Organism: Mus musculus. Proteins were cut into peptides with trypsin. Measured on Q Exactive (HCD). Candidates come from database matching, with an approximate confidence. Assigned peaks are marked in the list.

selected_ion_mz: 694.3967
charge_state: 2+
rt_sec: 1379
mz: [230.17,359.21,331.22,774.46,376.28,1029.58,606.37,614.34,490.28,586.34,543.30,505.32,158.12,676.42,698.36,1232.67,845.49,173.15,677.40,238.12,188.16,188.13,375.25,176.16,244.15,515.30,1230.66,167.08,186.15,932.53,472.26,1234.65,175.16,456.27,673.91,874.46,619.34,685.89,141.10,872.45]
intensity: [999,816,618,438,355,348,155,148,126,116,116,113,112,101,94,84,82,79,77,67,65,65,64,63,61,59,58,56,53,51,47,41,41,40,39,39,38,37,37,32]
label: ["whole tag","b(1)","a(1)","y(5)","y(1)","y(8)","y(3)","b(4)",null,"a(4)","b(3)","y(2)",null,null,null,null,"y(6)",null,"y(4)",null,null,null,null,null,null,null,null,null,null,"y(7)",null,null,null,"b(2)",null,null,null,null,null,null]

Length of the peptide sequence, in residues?
9 residues.

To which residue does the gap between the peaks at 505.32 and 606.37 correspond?
The residue matching the gap of 101.05 is threonine (T), residue mass 101.05.

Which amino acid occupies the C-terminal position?
Lysine, symbol K.

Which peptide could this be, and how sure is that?
[TMT6plex]-EPSAPATEK[TMT6plex]
Confidence: 99%

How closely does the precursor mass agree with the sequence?
By calculation the m/z is 694.3953, which means an error of +2.0 ppm.

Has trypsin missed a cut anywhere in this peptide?
No site was missed.

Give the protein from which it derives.
Myosin light chain kinase 2, skeletal/cardiac muscle (Mylk2, Q8VCR8), residues 35 to 43.

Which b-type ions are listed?
b1, b2, b3 and b4.